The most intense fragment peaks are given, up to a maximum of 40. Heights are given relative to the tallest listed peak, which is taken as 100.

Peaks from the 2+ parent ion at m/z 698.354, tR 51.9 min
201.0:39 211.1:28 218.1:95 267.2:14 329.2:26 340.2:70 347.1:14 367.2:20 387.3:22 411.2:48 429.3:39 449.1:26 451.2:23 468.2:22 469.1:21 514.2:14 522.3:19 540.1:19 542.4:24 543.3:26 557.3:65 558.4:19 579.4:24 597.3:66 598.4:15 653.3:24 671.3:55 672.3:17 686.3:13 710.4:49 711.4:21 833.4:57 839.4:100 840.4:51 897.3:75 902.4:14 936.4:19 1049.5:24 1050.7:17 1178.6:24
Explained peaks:
y2 +AQ: 218.1
y3 +E: 347.1
y5 +PI: 557.3
y6 +E: 686.3
b4: 367.2
b5 +T: 468.2
b6 +E: 597.3
b7 +I: 710.4
b8 +E: 839.4
b9 +P: 936.4
b10 +I: 1049.5
b11 +E: 1178.6
y3-H2O: 329.2
b5-NH3: 451.2
b6-H2O: 579.4
y5 iso1: 558.4
b6 iso1: 598.4
b7 iso1: 711.4
b8 iso1: 840.4
b10 iso1: 1050.7
Suggested sequence: PAPTTEIEPIEAQ (secure)
Modifications: none
Molecular formula: C61H98N14O23
Neutral mass: 1394.693 Da
Termini: one end was not made by the enzyme
Residues the ladder does not order: P1-T4, A12-Q13

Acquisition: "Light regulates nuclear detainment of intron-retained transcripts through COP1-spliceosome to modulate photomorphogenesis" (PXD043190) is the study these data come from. The sample was prepared from Arabidopsis thaliana. Cleaved with trypsin. The fragmentation method was HCD, and the measurements were made on Orbitrap Fusion. Fragment masses are of low resolution, good to about 0.5 m/z.